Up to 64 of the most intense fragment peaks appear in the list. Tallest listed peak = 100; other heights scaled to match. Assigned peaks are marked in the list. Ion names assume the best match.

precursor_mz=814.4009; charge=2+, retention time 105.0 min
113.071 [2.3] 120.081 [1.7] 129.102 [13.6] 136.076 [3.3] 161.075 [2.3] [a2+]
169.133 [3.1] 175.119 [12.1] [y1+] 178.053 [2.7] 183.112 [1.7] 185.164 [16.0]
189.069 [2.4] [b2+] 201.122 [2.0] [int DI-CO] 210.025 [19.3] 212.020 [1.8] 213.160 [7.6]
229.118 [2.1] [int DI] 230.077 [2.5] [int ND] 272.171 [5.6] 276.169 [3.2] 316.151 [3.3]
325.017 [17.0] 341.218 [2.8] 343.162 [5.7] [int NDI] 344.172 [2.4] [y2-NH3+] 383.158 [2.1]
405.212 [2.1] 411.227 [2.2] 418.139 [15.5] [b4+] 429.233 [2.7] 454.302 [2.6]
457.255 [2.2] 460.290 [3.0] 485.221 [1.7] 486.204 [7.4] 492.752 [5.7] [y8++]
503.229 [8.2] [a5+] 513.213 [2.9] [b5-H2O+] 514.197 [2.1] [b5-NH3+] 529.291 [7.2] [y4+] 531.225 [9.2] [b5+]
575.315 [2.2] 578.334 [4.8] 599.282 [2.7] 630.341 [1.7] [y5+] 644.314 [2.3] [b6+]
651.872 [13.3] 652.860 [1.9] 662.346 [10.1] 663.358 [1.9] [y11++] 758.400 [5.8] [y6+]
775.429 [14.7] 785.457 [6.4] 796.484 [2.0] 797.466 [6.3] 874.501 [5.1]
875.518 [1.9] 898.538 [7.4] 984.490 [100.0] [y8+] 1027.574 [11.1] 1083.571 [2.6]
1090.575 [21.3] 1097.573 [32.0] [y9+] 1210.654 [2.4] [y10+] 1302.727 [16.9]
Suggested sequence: GMNDILPEQTPAWR [0.99]
Modifications: none; Mass error: +3.0 ppm; Bonds covered: 9 of 13; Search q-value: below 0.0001; Protein match: Histidine--tRNA ligase (hisS, Q9HXJ5); Protein's organism: Pseudomonas aeruginosa

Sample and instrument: Organism: Pseudomonas aeruginosa PAO1. Experimental condition: strain: PAO1; material: cell lysate; medium: iron-starvation medium. For digestion, trypsin was used. Spectra were acquired on Q Exactive.